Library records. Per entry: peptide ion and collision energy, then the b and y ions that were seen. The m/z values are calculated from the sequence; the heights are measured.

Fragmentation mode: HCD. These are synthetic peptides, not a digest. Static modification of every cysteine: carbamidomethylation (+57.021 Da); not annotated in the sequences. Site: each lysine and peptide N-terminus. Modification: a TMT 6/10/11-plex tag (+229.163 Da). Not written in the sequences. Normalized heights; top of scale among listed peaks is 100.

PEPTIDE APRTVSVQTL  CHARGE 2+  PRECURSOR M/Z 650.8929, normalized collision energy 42
	132.1019=47% = y1
	233.1496=60% = y2
	301.2073=73% = b1
	361.2082=4% = y3
	377.7423=9% = b5++
	398.2601=4% = b2
	421.2583=67% = b6++
	470.7925=39% = b7++
	534.8218=100% = b8++
	554.3612=5% = b3
	585.3456=18% = b9++
	655.4089=3% = b4
	754.4773=4% = b5
	841.5093=21% = b6
	940.5778=18% = b7
	1000.5786=21% = y9
	1068.6364=10% = b8

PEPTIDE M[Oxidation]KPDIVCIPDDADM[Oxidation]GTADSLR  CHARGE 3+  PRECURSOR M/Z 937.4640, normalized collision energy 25
	175.1190=3% = y1
	367.7354=3% = b2++
	375.2350=14% = y3
	473.7752=51% = b4++
	530.3173=9% = b5++
	579.8515=23% = b6++
	659.8668=66% = b7++
	690.2908=40% = y13++
	716.4088=100% = b8++
	719.3682=3% = y7
	746.8328=6% = y14++
	822.4487=11% = b10++
	866.4036=11% = y8
	879.9622=17% = b11++
	915.4807=9% = b12++
	972.9942=11% = b13++
	981.4306=3% = y9
	1052.4677=9% = y10
	1158.6957=3% = b6
	1167.4946=6% = y11
	1218.5785=6% = b18++
	1379.5743=46% = y13
	1431.8104=9% = b8
	1492.6584=3% = y14
	1652.6891=3% = y15
	1864.8416=3% = y17

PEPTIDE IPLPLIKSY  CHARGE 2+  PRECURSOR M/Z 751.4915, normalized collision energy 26
	343.2543=67% = b1
	475.2996=5% = y6++
	553.3911=9% = b3
	580.3680=6% = y8++
	617.4386=6% = b7++
	626.3711=4% = y3
	660.9546=4% = b8++
	739.4551=3% = y4
	763.5280=1% = b5
	876.6120=2% = b6
	949.5920=17% = y6
	1062.6760=1% = y7
	1159.7288=100% = y8

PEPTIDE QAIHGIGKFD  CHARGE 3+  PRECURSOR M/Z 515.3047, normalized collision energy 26
	120.0811=3% = immonium F
	281.1132=4% = y2
	340.2081=60% = b4++
	368.7188=100% = b5++
	404.7419=3% = y5++
	425.2608=38% = b6++
	429.2659=8% = b2
	433.2527=18% = y6++
	453.7716=7% = b7++
	501.7821=20% = y7++
	542.3500=42% = b3
	638.3711=8% = y3
	679.4089=22% = b4
	695.3926=69% = y4
	808.4766=15% = y5
	865.4981=43% = y6

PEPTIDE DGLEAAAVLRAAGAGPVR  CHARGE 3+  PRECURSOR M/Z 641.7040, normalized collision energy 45
	175.1190=100% = y1
	274.1874=2% = y2
	314.1823=5% = y7++
	345.1971=29% = b1
	371.2401=5% = y3
	402.2186=21% = b2
	427.7514=2% = y9++
	428.2616=12% = y4
	484.2934=3% = y10++
	499.2987=5% = y5
	515.3027=30% = b3
	533.8276=1% = y11++
	556.3202=22% = y6
	604.8647=5% = y13++
	613.3588=10% = b10++
	627.3573=25% = y7
	640.3833=20% = y14++
	644.3453=72% = b4
	648.8773=2% = b11++
	684.3959=3% = b12++
	698.3944=49% = y8
	704.9046=5% = y15++
	712.9066=17% = b13++
	715.3824=71% = b5
	748.4252=13% = b14++
	761.4467=2% = y16++
	776.9359=40% = b15++
	786.4195=64% = b6
	789.9573=31% = y17++
	825.4623=6% = b16++
	854.4955=2% = y9
	857.4566=65% = b7
	874.9965=5% = b17++
	956.5250=20% = b8
	967.5796=1% = y10
	1069.6091=5% = b9
	1279.7593=2% = y14

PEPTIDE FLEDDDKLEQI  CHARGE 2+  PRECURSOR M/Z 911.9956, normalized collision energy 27
	260.1605=3% = y2
	377.2386=30% = b1
	490.3227=18% = b2
	619.3653=19% = b3
	661.3557=16% = b7++
	717.8976=37% = b8++
	734.3922=38% = b4
	782.4189=100% = b9++
	846.4482=99% = b10++
	849.4192=35% = b5
	859.5450=51% = y5
	964.4461=49% = b6
	974.5720=29% = y6
	1089.5989=27% = y7
	1204.6259=10% = y8
	1333.6685=10% = y9
	1446.7526=9% = y10

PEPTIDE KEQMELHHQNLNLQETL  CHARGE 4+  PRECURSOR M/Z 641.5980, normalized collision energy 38
	132.1019=23% = y1
	233.1496=31% = y2
	294.2177=3% = b1++
	358.7390=6% = b2++
	422.7683=6% = b3++
	452.2566=2% = b7+++
	487.2599=2% = y12+++
	488.2885=7% = b4++
	497.9429=17% = b8+++
	540.6292=39% = b9+++
	552.8098=38% = b5++
	578.6434=85% = b10+++
	587.4281=3% = b1
	609.3519=42% = b6++
	616.3381=38% = b11+++
	654.3524=100% = b12+++
	677.8813=61% = b7++
	692.0471=28% = b13+++
	734.7333=3% = b14+++
	746.4108=17% = b8++
	810.4401=8% = b9++
	811.4301=4% = b16+++
	867.4615=6% = b10++
	924.0035=2% = b11++
	981.0250=9% = b12++
	1037.5670=2% = b13++
	1104.6123=6% = b5
	1217.6964=8% = b6
	1354.7554=4% = b7